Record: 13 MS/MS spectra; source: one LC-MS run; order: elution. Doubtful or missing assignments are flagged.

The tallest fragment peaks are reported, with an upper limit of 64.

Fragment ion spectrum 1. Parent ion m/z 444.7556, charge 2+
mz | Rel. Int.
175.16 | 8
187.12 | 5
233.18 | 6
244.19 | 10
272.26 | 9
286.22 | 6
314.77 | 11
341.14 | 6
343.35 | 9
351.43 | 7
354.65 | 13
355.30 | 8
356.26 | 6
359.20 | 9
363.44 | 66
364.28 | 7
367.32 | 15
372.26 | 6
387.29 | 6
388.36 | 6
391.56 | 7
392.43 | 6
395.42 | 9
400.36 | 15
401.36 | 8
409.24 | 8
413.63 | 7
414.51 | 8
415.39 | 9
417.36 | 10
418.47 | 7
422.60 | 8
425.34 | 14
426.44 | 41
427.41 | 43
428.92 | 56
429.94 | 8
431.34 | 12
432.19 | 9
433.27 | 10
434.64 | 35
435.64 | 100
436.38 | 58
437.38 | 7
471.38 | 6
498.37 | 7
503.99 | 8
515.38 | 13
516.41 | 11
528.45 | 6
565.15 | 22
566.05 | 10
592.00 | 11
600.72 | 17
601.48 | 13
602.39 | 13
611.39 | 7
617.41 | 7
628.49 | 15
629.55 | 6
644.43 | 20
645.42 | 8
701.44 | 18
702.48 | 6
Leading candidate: YPIRAP[Oxidation]R (confidence 70%)
Annotated peaks: {"175.16": "y1", "233.18": "a2", "314.77": "y5++", "359.20": "y3", "363.44": "y6++", "435.64": "prec-H2O++", "498.37": "y4-NH3", "515.38": "y4", "611.39": "y5-NH3", "628.49": "y5", "629.55": "y5 13C"}

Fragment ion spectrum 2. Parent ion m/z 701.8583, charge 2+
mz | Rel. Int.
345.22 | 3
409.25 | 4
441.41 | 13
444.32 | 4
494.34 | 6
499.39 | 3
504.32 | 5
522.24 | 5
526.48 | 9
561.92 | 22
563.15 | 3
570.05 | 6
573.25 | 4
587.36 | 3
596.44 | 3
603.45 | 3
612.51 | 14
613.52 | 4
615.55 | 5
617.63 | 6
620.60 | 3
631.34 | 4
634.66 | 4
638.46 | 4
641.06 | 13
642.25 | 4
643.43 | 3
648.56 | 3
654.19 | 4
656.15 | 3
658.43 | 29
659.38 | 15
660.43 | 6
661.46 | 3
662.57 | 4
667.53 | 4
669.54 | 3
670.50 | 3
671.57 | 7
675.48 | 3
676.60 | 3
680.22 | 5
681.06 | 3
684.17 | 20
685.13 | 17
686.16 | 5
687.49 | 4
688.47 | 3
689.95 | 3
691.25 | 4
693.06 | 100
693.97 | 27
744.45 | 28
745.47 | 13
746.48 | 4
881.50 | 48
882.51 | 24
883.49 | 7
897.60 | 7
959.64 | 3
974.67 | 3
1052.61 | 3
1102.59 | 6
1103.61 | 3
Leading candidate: unidentified

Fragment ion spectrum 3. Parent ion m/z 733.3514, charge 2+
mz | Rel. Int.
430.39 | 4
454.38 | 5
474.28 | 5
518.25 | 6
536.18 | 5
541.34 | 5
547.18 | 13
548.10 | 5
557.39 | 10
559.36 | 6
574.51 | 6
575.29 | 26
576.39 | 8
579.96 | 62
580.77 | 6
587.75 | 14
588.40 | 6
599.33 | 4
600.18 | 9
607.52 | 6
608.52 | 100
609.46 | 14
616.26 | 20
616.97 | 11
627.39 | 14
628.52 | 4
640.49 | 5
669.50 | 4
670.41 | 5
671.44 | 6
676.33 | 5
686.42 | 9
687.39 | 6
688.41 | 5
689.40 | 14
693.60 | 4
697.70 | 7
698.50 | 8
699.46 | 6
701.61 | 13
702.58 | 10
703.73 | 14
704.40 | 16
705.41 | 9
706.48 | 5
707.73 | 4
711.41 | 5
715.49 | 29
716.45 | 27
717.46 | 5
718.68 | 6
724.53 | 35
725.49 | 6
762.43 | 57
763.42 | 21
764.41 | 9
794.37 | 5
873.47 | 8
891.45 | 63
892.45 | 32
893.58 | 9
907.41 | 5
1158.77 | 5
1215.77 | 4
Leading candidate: none found

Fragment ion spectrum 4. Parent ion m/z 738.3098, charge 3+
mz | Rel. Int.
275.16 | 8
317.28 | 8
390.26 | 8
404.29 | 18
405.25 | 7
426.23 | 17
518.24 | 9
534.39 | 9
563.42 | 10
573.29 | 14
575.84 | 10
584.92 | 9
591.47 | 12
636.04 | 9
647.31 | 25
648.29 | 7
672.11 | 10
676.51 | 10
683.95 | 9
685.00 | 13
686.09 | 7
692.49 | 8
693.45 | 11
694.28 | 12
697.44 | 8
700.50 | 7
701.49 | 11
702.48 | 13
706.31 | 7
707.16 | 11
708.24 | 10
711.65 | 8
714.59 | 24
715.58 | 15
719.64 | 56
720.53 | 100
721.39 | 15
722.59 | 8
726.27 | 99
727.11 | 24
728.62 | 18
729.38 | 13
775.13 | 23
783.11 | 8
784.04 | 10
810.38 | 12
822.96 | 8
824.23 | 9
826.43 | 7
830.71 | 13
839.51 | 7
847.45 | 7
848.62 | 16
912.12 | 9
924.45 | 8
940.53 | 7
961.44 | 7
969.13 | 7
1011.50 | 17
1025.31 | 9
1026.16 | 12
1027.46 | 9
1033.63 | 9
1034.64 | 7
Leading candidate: QDGHLW[Oxidation]C[Carbamidomethyl]STTSNYEQDQK (confidence 55%); else QDGH[Oxidation]LWC[Carbamidomethyl]STTSNYEQDQK (confidence 15%)
Annotated peaks, assuming the first: {"275.16": "y2", "390.26": "y3", "518.24": "y4", "647.31": "y5", "648.29": "y5 13C", "693.45": "b12-H2O++", "702.48": "b12++", "784.04": "b13++", "810.38": "y6", "822.96": "y13-H2O++", "839.51": "b14-H2O++", "848.62": "b14++", "924.45": "y7", "1011.50": "y8"}

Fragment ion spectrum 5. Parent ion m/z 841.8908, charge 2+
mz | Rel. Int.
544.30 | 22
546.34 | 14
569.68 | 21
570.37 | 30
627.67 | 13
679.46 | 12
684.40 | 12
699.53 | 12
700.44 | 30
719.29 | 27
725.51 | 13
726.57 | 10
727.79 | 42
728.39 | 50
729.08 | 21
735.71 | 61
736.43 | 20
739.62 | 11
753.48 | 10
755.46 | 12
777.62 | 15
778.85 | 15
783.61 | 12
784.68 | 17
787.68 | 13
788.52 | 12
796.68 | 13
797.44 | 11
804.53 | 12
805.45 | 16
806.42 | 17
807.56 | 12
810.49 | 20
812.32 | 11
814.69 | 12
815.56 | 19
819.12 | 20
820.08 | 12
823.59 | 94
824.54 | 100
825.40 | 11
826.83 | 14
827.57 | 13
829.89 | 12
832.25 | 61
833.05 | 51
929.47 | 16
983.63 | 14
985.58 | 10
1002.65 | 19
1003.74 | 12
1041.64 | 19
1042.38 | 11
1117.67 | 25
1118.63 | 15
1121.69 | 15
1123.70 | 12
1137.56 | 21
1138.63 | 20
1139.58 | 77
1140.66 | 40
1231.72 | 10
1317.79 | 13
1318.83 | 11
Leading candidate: LVSEDPINDGEW[Oxidation]HR (confidence 50%); else LVSEDPINDGEWH[Oxidation]R (confidence 20%)
Annotated peaks, assuming the first: {"544.30": "b5", "570.37": "y9++", "700.44": "y5", "735.71": "y12++", "815.56": "y6", "929.47": "y7", "983.63": "b9", "1042.38": "y8", "1139.58": "y9", "1140.66": "y9 13C"}

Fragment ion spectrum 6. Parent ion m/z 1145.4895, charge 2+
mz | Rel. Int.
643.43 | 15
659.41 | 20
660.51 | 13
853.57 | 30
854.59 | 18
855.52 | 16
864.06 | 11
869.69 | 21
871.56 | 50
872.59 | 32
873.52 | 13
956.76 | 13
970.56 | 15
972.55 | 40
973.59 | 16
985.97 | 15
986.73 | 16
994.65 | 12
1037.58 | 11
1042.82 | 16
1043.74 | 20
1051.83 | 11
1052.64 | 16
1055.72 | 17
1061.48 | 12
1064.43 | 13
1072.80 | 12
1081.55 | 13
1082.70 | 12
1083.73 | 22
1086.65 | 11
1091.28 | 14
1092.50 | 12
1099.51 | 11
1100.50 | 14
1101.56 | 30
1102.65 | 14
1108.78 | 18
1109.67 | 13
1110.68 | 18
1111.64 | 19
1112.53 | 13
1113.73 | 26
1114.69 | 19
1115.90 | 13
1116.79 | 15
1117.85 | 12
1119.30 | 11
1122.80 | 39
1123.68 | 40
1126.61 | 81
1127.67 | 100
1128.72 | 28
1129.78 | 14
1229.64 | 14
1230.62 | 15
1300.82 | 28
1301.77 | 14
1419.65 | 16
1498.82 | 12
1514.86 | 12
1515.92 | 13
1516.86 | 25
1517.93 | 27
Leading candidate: GEDEDEVSEAQETP[Oxidation]DHAIFR (confidence 40%); else GEDEDEVSEAQETPDH[Oxidation]AIFR (confidence 30%)
Annotated peaks, assuming the first: {"643.43": "y5", "853.57": "y7-H2O", "854.59": "y7-H2O 13C", "871.56": "y7", "872.59": "y7 13C", "972.55": "y8", "973.59": "y8 13C", "1052.64": "y18++", "1061.48": "b10", "1101.56": "y9", "1102.65": "y9 13C", "1229.64": "y10", "1300.82": "y11", "1301.77": "y11 13C", "1419.65": "b13", "1498.82": "y13-H2O", "1516.86": "y13", "1517.93": "y13 13C"}

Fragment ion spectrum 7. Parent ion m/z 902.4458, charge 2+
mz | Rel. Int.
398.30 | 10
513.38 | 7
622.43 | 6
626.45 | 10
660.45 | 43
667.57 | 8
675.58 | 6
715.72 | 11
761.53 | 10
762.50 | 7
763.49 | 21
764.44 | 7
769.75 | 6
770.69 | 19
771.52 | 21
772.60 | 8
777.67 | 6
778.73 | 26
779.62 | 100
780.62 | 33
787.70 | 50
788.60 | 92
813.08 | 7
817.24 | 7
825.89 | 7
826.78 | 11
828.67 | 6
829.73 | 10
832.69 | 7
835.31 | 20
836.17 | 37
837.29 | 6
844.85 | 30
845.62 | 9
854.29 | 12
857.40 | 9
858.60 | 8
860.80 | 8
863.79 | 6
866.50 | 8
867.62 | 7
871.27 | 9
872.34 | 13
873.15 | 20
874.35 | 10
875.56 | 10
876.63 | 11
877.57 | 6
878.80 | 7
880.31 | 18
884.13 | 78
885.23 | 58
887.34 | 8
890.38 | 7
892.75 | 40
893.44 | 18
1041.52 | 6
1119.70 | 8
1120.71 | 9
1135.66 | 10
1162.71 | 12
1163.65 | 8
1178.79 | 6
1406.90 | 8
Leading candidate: DLPETLNELH[Oxidation]LDHNK (confidence 35%); else DLP[Oxidation]ETLNELHLDHNK (confidence 35%)
Annotated peaks, assuming the first: {"398.30": "y3", "513.38": "y4", "626.45": "y5", "675.58": "y11++", "779.62": "y6", "780.62": "y6 13C", "788.60": "y13++", "836.17": "y14-H2O++", "844.85": "y14++", "893.44": "prec-H2O++", "1135.66": "y9", "1178.79": "b10", "1406.90": "b12"}

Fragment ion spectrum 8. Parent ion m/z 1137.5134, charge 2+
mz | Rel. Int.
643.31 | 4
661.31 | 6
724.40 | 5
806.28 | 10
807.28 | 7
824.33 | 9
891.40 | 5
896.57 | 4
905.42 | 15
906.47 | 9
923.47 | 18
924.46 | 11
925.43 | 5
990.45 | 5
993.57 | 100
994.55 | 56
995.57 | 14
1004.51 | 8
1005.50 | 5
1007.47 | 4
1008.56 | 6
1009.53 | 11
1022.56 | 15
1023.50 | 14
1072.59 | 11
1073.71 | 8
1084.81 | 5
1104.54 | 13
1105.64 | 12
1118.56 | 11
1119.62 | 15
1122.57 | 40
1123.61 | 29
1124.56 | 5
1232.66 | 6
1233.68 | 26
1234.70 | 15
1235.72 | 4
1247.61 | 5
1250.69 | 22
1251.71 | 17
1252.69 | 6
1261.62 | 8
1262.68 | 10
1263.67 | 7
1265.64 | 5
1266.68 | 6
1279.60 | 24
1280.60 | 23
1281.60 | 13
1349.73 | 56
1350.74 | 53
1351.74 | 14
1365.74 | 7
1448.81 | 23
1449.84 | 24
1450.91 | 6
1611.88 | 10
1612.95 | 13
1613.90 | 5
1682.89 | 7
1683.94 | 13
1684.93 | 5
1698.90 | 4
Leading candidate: none found

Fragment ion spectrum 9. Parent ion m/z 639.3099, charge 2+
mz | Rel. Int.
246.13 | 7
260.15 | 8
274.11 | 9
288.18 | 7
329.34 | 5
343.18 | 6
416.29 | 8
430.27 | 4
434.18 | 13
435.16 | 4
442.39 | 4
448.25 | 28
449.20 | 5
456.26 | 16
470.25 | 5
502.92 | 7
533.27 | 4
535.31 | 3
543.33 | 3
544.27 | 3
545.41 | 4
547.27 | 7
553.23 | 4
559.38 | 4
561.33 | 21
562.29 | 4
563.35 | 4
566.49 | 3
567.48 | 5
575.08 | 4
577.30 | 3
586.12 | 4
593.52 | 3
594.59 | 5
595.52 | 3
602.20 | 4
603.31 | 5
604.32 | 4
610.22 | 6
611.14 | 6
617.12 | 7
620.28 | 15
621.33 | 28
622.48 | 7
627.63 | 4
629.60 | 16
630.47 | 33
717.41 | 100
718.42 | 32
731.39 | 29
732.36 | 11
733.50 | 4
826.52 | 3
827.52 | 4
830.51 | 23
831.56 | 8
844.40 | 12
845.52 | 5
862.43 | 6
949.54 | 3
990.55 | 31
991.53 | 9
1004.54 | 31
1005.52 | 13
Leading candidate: C[Carbamidomethyl]LC[Propionamide]LPGFSGPR (confidence 90%)
Cleavages seen: 7 of 10 | Source protein: Basement membrane-specific heparan sulfate proteoglycan core protein (HSPG2, P98160) | Order not fixed by the main ion series: G6-F7, G9-R11
Annotated peaks: {"246.13": "a2", "274.11": "b2", "329.34": "y3", "416.29": "y4", "430.27": "b3-H2O", "448.25": "b3", "449.20": "b3 13C", "533.27": "a4", "543.33": "b4-H2O", "545.41": "y5-H2O", "559.38": "y10++", "561.33": "b4", "562.29": "b4 13C", "603.31": "y6-NH3", "620.28": "y6", "630.47": "prec-H2O++", "717.41": "y7", "718.42": "y7 13C", "830.51": "y8", "831.56": "y8 13C", "844.40": "b7-H2O", "845.52": "b7-H2O 13C", "862.43": "b7", "949.54": "b8", "1004.54": "y9", "1005.52": "y9 13C"}

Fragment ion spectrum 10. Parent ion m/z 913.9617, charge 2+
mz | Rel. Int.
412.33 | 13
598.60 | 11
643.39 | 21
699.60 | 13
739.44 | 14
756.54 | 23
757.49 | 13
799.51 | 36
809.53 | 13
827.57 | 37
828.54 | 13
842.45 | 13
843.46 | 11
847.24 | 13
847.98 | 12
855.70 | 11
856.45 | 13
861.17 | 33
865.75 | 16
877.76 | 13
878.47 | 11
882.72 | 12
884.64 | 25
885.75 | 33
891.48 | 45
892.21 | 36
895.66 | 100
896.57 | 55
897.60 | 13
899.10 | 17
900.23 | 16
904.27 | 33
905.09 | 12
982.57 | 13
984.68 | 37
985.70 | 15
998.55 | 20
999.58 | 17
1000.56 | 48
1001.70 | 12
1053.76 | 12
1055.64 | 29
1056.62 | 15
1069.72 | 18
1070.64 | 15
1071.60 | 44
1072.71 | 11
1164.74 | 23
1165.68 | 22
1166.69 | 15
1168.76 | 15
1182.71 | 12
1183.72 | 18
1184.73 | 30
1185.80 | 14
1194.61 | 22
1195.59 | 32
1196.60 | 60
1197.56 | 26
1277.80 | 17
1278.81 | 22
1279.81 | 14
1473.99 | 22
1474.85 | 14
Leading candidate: no peptide assigned

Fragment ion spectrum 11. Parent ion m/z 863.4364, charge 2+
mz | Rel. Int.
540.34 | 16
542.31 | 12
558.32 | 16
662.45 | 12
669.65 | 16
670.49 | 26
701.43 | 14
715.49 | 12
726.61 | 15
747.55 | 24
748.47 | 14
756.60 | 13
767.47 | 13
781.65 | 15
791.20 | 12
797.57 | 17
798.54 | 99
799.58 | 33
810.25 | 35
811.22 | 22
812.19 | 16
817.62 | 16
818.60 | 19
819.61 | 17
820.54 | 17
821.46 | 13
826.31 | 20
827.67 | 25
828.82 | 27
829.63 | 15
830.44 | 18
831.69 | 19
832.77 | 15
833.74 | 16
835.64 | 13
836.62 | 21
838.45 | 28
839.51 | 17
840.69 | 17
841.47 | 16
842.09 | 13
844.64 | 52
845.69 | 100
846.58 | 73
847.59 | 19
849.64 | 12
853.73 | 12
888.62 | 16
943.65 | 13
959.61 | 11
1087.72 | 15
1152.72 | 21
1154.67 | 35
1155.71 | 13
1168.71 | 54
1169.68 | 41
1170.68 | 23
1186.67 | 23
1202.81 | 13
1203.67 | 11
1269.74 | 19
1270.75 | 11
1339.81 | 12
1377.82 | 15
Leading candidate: C[Carbamidomethyl]LIHDGAAPISLEW[Oxidation]K (confidence 30%); else C[Carbamidomethyl]LIHDGAAP[Oxidation]ISLEWK (confidence 10%)
Annotated peaks, assuming the first: {"670.49": "y12++", "767.47": "b7", "838.45": "b8", "839.51": "b8 13C", "888.62": "y7", "959.61": "y8", "1087.72": "y10", "1339.81": "y12", "1377.82": "b13"}

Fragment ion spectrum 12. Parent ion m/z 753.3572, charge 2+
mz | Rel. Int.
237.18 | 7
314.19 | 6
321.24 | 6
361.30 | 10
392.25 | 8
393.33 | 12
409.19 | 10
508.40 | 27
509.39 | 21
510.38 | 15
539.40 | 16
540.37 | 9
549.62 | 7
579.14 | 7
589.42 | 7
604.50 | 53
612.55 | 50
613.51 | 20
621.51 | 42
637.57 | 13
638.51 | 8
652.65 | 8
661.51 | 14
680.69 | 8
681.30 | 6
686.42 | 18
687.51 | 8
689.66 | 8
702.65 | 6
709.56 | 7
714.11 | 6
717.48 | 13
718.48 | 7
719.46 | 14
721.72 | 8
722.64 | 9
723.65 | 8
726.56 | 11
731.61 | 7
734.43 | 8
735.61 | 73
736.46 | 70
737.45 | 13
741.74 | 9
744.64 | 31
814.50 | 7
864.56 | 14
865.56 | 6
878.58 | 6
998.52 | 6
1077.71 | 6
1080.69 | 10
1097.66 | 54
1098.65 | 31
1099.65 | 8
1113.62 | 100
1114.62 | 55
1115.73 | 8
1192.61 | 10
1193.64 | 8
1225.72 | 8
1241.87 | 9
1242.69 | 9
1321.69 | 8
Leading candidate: TYQPW[Oxidation]QFFASSK (confidence 60%); else TYQP[Oxidation]WQFFASSK (confidence 15%)
Annotated peaks, assuming the first: {"237.18": "a2", "321.24": "y3", "392.25": "y4", "393.33": "b3", "539.40": "y5", "612.55": "y10-H2O++", "621.51": "y10++", "686.42": "y6", "687.51": "y6 13C", "744.64": "prec-H2O++", "814.50": "y7", "998.52": "y8-H2O", "1113.62": "y9", "1241.87": "y10"}

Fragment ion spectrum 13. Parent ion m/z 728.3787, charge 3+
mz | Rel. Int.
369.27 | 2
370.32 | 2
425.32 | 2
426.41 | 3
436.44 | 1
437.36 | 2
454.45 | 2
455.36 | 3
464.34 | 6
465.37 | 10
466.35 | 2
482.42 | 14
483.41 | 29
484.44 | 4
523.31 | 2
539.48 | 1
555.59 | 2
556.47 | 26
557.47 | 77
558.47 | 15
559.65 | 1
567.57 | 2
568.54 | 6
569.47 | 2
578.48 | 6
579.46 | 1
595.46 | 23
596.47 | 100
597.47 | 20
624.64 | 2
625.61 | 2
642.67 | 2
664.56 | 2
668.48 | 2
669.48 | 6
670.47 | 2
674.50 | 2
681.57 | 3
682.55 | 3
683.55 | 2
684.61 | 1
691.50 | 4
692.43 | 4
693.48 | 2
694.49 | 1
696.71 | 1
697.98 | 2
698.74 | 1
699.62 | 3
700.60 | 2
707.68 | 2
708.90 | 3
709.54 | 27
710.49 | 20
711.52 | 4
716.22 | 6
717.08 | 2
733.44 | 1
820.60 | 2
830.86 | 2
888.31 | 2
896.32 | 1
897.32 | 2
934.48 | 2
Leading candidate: DFQPVLH[Oxidation]LVALNSPLSGGM[Oxidation]R (confidence 20%); else DFQP[Oxidation]VLHLVALNSPLSGGM[Oxidation]R (confidence 15%)
Annotated peaks, assuming the first: {"523.31": "y5", "934.48": "y9"}

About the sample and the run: The biological source of the sample is Homo sapiens. The peptides come from proteins digested with trypsin. Dissociation method: CID. Fragments were measured at unit resolution, so match them within 0.5 m/z.